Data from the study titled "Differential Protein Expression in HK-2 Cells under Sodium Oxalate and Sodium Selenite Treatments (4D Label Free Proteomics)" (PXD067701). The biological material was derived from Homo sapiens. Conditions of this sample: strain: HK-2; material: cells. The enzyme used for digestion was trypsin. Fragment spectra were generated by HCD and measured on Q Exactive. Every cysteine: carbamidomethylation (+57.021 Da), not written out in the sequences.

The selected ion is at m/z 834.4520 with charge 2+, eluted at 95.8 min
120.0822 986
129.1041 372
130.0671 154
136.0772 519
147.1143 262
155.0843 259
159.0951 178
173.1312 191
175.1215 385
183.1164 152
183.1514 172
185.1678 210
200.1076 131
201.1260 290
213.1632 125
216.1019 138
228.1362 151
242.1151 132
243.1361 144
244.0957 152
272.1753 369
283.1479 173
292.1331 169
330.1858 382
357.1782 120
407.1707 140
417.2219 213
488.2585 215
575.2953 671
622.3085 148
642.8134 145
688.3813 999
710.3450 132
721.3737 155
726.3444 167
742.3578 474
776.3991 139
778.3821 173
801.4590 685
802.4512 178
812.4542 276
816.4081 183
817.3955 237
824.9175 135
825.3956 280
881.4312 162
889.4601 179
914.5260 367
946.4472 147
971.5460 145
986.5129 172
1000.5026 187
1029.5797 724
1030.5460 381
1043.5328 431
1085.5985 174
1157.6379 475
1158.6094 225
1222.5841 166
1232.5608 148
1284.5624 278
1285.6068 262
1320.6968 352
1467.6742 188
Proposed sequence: VTFYQDLILSAGQGR [firm, 99%]
Elemental formula: C75H118N20O23
Theoretical neutral mass: 1666.8679 Da
Precursor mass error: +12.9 ppm
Bond coverage: 11 of 14
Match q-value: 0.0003
Measured neutral mass: 1666.889 Da
Stretches of unproven order: V1-T2, G12-G14
What each peak is: imm F (120.0822), imm Y (136.0772), a2 (173.1312), y1 (175.1215), b2-H2O (183.1164), b2 (201.1260), int(SAG) (216.1019), int(QD) (244.0957), int(YQ) (292.1331), b3-H2O (330.1858), int(QDL) (357.1782), y4 (417.2219), y5 (488.2585), y6 (575.2953), y7 (688.3813), y14-NH3^2+ (776.3991), y8 (801.4590), y9 (914.5260), y10 (1029.5797), y11 (1157.6379), y12 (1320.6968)